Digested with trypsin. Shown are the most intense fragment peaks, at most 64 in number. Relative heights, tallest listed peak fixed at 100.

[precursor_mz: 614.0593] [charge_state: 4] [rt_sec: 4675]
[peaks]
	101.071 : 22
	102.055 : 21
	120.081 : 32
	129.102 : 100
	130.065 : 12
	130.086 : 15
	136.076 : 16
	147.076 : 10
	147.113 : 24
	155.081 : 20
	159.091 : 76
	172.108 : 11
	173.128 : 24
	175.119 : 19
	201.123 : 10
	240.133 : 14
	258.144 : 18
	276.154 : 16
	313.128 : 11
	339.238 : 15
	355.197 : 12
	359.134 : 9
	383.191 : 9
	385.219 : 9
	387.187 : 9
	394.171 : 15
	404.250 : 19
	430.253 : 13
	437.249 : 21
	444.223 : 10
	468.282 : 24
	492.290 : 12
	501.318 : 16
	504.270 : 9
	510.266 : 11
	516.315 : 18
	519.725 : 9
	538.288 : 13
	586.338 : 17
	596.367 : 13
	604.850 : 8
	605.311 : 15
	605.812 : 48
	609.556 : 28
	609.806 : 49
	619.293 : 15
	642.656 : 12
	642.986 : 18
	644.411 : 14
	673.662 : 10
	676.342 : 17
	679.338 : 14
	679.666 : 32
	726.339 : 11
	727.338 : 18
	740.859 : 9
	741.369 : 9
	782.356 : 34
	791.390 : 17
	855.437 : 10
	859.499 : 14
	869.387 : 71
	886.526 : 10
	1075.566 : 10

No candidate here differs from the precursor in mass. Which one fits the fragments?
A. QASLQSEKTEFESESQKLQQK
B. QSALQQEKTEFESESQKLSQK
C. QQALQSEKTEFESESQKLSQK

The answer is QASLQSEKTEFESESQKLQQK, option A. Matched b and y ion counts: 12 for A, 2 for B and 1 for C.

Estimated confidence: 0.99
Peaks accounted for: 147.11 is y(1), 516.32 is y(4), 644.41 is y(5), 859.50 is y(7), 430.25 is y(7)^2, 1075.57 is y(9), 538.29 is y(9)^2, 676.34 is y(11)^2, 740.86 is y(12)^2, 791.39 is y(13)^2, 855.44 is y(14)^2, 642.66 is y(16)^3, 129.10 is y(1)-H2O, 130.09 is y(1)-NH3, 258.14 is y(2)-NH3, 385.22 is y(3)-H2O, 383.19 is b(4)-NH3, 510.27 is b(5)-H2O, 726.34 is b(7)-H2O, 727.34 is b(7)-NH3, 101.07 is a(1), 172.11 is a(2), 609.56 is parent-H2O^4, 609.81 is parent-NH3^4, 102.06 is imm. E, 120.08 is imm. F, 642.99 is y(16)^3+i